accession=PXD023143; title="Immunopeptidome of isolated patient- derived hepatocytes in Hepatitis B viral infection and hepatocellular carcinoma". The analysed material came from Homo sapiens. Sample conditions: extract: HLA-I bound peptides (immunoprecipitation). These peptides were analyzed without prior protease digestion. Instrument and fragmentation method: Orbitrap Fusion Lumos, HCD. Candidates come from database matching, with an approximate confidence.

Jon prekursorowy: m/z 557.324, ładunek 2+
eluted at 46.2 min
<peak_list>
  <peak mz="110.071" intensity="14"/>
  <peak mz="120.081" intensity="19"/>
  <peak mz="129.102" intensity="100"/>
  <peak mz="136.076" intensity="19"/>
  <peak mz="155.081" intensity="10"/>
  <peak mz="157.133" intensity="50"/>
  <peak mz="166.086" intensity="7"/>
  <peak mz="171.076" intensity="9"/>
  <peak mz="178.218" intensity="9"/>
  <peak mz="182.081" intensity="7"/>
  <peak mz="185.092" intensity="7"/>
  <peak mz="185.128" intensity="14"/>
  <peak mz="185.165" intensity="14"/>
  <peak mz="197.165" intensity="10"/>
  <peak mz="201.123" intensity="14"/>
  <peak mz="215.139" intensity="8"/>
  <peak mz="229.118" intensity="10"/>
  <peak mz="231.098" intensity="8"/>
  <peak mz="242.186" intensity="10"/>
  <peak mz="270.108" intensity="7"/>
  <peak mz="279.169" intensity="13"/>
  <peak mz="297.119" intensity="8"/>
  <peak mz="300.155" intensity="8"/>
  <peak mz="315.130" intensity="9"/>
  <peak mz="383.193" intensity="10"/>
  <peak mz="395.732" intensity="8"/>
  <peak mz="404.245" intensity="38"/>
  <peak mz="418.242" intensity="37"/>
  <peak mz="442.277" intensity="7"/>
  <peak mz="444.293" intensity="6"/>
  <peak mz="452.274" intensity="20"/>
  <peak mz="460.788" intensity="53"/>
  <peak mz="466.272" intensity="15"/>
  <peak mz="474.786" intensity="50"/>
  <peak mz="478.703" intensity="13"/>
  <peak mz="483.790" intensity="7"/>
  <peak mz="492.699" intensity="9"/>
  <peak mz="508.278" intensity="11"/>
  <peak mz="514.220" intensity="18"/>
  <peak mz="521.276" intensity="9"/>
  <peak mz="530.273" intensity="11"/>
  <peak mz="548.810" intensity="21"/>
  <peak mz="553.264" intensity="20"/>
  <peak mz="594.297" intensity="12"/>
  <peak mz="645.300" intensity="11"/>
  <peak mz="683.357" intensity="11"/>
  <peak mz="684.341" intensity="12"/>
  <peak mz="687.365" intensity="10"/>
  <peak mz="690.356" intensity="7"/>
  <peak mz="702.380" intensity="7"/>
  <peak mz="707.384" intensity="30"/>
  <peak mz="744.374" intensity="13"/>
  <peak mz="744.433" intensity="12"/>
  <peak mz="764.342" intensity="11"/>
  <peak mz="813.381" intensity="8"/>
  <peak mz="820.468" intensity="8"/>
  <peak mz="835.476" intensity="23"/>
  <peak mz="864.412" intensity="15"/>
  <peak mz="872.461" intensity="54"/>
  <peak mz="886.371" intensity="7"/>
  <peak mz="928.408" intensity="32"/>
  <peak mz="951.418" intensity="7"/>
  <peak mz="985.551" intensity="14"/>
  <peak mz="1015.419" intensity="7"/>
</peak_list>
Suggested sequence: KIKVDNHLF, probability 0.99
Elemental formula: C52H84N14O13
Bond coverage: 7 of 8
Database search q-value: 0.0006
Measured neutral mass: 1112.633 Da
Order not fixed by the main ion series: N6-H7
Identified fragments: 872.461 y_7, 474.786 b_8++, 418.242 b_7++, 835.476 b_7, 548.810 parent-NH3++, 120.081 immonium F, 466.272 b_8-NH3++, 110.071 immonium H, 985.551 y_8, 279.169 y_2, 744.374 y_6, 645.300 y_5, 530.273 y_4, 242.186 b_2, 166.086 y_1
Probably co-isolated: ALDEYNM(ox)KI, charge 2, m/z 556.77; its peaks: 185.128 b_2, 300.155 b_3, 521.276 y_4, 684.341 y_5, 813.381 y_6, 928.408 y_7